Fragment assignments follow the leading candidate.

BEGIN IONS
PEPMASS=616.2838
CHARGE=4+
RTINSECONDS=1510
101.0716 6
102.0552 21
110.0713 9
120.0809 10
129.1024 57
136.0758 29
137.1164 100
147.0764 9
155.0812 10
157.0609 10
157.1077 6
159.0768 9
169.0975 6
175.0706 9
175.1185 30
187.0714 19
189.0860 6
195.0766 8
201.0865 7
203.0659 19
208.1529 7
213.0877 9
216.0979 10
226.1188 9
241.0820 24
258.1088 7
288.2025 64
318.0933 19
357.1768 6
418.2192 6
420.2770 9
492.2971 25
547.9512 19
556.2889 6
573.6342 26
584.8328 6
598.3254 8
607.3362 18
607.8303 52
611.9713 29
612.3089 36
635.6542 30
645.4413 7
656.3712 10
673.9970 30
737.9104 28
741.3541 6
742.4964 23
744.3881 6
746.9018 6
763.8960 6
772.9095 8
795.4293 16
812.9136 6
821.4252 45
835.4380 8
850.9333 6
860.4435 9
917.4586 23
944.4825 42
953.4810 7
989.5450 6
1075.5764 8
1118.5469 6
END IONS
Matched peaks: 175.12 -> y(1) +R, 288.20 -> y(2) +I, 645.44 -> y(5) +TKK, 742.50 -> y(6) +P, 420.28 -> y(7) 2+ +P, 492.30 -> y(9) 2+ +SG, 656.37 -> y(12) 2+ +GRD, 737.91 -> y(13) 2+ +Y, 795.43 -> y(14) 2+ +D, 573.63 -> y(15) 3+ +E, 917.46 -> y(16) 2+ +D, 611.97 -> y(16) 3+, 635.65 -> y(17) 3+ +A, 674.00 -> y(18) 3+ +D, 741.35 -> y(20) 3+ +SD, 241.08 -> b(2) +[Gln->pyro-Glu]-QE, 157.11 -> y(1)-H2O, 850.93 -> y(15)-H2O 2+, 213.09 -> a(2), 318.09 -> internal SDD, 101.07 -> imm(Q), 102.06 -> imm(E), 136.08 -> imm(Y), 612.31 -> y(16) 3+ M+1
Assignment: [Gln->pyro-Glu]-QESDDADEDYGRDSGPPTKKIR
Posterior probability: 99%
Elemental formula: C101H156N30O42
Monoisotopic mass: 2461.0993 Da
Explained intensity: 46%
Cleavages seen: 14 of 21
Species: Homo sapiens
Residues the ladder does not order: Q1-E2, S3-D4, G11-D13, S14-G15, T18-K20

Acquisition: The specimen is from Homo sapiens. Conditions of this sample: strain: MCF-7; material: cell lysate; method: SILAC, Q Exactive; silac pair: MCF-7 vs MCF-7 control. Dissociation method: HCD.